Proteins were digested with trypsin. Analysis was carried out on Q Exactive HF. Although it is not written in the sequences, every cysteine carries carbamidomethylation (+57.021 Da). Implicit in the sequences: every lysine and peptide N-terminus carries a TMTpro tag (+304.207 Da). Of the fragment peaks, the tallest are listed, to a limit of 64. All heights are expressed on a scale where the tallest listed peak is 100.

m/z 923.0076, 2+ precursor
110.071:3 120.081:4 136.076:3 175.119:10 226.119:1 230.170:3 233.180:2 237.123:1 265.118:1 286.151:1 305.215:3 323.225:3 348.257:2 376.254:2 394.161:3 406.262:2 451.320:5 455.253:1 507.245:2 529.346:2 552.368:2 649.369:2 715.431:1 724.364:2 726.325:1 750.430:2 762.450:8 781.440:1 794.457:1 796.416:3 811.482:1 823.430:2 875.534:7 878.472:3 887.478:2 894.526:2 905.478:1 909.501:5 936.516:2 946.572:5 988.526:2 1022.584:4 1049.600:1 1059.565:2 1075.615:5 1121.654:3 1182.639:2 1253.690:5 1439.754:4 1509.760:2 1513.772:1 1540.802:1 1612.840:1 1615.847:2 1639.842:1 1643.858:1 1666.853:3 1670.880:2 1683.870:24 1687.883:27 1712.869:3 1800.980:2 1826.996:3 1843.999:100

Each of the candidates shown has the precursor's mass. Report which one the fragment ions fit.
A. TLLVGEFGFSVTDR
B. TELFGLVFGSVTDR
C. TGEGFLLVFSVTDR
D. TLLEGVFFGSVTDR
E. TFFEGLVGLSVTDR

TGEGFLLVFSVTDR (C).

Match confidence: very strong
Annotation: 120.081 = imm. F; 175.119 = y_1; 305.215 = tag ion; 406.262 = b_1; 724.364 = y_6; 796.416 = b_5; 823.430 = y_7; 909.501 = b_6; 936.516 = y_8; 1022.584 = b_7; 1049.600 = y_9; 1121.654 = b_8; 1253.690 = y_11; 1439.754 = y_13